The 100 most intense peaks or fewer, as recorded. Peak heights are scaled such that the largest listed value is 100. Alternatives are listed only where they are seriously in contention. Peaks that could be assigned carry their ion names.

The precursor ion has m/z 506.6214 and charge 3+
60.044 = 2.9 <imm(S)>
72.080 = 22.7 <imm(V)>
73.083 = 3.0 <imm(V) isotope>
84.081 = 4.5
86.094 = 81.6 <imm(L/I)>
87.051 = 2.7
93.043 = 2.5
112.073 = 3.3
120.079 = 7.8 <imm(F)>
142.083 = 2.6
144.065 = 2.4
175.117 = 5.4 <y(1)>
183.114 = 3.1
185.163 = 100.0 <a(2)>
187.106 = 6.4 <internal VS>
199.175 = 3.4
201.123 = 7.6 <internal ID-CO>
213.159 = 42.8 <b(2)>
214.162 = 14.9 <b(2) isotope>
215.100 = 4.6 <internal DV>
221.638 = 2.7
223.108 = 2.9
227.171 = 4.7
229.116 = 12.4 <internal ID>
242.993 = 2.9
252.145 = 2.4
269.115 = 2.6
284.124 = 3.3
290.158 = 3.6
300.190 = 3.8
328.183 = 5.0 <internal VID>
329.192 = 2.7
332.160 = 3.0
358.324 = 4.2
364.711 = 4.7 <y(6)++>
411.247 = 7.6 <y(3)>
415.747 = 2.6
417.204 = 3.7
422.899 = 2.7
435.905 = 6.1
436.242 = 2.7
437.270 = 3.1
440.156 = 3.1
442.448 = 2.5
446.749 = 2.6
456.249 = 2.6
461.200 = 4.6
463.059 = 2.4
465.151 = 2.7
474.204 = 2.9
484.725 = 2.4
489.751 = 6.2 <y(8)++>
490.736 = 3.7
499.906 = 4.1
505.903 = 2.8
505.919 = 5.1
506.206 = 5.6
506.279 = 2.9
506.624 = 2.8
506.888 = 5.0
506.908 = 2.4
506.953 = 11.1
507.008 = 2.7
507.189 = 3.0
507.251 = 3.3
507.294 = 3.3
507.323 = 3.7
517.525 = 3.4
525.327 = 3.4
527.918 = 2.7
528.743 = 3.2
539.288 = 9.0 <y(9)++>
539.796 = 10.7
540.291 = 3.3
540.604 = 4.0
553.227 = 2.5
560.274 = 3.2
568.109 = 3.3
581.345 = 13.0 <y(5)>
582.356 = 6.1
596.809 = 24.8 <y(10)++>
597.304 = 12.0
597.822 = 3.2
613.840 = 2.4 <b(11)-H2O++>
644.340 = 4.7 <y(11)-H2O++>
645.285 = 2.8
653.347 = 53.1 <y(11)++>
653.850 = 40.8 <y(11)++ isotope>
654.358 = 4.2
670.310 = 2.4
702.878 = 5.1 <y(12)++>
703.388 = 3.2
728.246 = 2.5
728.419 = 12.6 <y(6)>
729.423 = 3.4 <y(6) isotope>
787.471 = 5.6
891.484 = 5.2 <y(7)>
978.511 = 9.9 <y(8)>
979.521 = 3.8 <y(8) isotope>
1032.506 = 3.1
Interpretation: LVIDVSYFGLHVR
Certainty: almost certain
Modified residues: none
Precursor error: +1.4 ppm
Cleavages seen: 10 of 12
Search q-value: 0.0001
Protein match: MD-2-related lipid-recognition domain-containing protein (L484_016908, W9S3M5)
Residues: 71-83
Precursor neutral mass: 1516.842 Da
Residues whose order the peaks leave open: G9-L10, H11-V12

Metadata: Organism(s): Morus alba. Sample details: material: suspension culture cells; extract: total protein, phenol extraction, tryptic digest. The peptides result from digestion with trypsin. For these measurements the instrument was 6550 iFunnel Q-TOF LC/MS and fragmentation was done by CID.